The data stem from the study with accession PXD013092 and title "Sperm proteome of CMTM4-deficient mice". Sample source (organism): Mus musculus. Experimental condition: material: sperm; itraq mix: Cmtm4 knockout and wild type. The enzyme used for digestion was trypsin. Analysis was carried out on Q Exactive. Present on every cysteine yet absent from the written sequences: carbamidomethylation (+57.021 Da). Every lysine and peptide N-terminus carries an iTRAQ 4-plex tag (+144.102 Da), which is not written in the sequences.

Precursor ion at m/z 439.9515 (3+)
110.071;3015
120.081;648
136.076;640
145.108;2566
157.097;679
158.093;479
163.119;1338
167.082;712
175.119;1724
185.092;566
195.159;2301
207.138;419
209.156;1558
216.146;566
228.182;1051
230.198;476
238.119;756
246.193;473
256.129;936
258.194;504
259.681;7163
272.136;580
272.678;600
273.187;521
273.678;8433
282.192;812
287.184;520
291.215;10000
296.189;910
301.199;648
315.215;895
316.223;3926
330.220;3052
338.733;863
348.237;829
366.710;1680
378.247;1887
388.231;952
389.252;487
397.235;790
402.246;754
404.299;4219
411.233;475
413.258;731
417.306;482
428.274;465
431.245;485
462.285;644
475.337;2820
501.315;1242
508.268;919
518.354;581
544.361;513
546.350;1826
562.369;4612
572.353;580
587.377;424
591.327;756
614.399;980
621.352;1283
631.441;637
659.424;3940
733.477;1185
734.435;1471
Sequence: KELPSALK
Posterior probability: 99%
Other contenders: none found
Modifications: only the fixed ones
Calculated mass: 1316.8393 Da
Bond coverage: 7 of 7
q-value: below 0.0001
Precursor neutral mass: 1316.833 Da
Residues the ladder does not order: none
Interpreted peaks: 145.108 whole tag, 157.097 internal PS-CO, 167.082 internal PS-H2O, 185.092 internal PS, 209.156 b1++, 238.119 internal PSA-H2O, 256.129 internal PSA, 273.678 b2++, 291.215 y1, 330.220 b3++, 378.247 y6-NH3++, 404.299 y2, 413.258 b5-H2O++, 417.306 b1, 475.337 y3, 518.354 a2, 544.361 y4-H2O, 546.350 b2, 562.369 y4, 631.441 a3, 659.424 prec++